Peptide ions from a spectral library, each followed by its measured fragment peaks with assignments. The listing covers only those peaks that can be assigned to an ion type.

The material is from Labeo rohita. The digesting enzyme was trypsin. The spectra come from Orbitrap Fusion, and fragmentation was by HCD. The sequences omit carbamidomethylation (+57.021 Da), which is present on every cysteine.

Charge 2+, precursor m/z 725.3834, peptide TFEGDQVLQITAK
101.070 2 immonium Q
120.079 11 immonium F
129.101 4 y1-H2O
130.085 3 y1-NH3
147.111 8 y1
218.148 8 y2
221.126 100 a2
242.148 3 int LQ
249.121 34 b2
277.116 6 int FE
284.085 3 int EGD-H2O
301.112 4 int GDQ
302.096 2 int EGD
319.195 16 y3
341.214 2 int QVL
360.152 3 b3-H2O
378.162 6 b3
400.177 2 int GDQV
430.154 3 int EGDQ
432.278 13 y4
532.203 2 b5-H2O
542.321 2 y5-H2O
543.312 4 y5-NH3
550.209 2 b5
560.336 15 y5
673.419 23 y6
772.487 11 y7
777.332 3 b7
900.544 8 y8
1015.563 6 y9
1055.557 2 y10-NH3
1072.589 31 y10
1183.613 5 y11-H2O
1201.629 31 y11
Match probability: 0.99

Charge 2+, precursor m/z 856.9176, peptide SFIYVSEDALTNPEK
102.054 17 immonium E
120.080 94 immonium F
129.101 48 y1-H2O
136.074 93 immonium Y
147.111 33 y1
207.111 89 a2
235.106 100 b2
348.189 91 b3
373.208 41 y3
487.247 33 y4
511.243 26 b4
1016.491 47 y9
1103.511 95 y10
1202.568 66 y11
1365.648 54 y12
Match probability: 0.90

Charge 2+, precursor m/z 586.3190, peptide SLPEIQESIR
158.091 7 y1-NH3
173.127 62 a2
175.117 19 y1
201.121 17 b2
288.201 34 y2
340.185 8 int LPE
375.236 5 y3
477.254 8 y8-H2O 2+
486.258 100 y8 2+
504.277 11 y4
632.331 25 y5
745.413 49 y6
874.455 34 y7
971.507 58 y8
Match probability: 0.99

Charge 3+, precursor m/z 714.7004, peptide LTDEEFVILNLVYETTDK
120.080 14 immonium F
136.074 12 immonium Y
200.137 23 int LN-CO
228.132 28 int LN
262.136 15 y2
363.183 20 y3
464.231 44 y4
735.305 20 b6
738.332 21 y6-H2O
756.333 100 y6
834.381 46 b7
855.402 78 y7
947.464 31 b8
968.479 24 y8
1082.524 39 y9
Match probability: 0.99

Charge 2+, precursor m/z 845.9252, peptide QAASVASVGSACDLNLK
129.101 29 y1-H2O
147.111 11 y1
172.107 15 a2
200.102 32 b2
254.112 14 b3-NH3
260.195 12 y2
271.137 24 b3
340.158 22 b4-H2O
341.144 19 b4-NH3
358.167 24 b4
374.236 15 y3
439.227 28 b5-H2O
457.232 12 b5
487.321 17 y4
510.267 11 b6-H2O
511.249 14 b6-NH3
597.297 12 b7-H2O
762.371 14 y6
836.909 22 p-H2O 2+
837.414 39 p-NH3 2+
977.470 100 y9
1076.541 32 y10
1163.568 77 y11
1234.597 59 y12
1420.703 17 y14
Match probability: 0.99

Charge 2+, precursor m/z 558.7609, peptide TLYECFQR
101.070 6 immonium Q
102.054 19 immonium E
120.080 16 immonium F
136.075 41 immonium Y
175.118 13 y1
187.143 100 a2
197.127 15 b2-H2O
215.138 45 b2
610.273 31 y4
739.315 40 y5
902.374 84 y6
Match probability: 0.99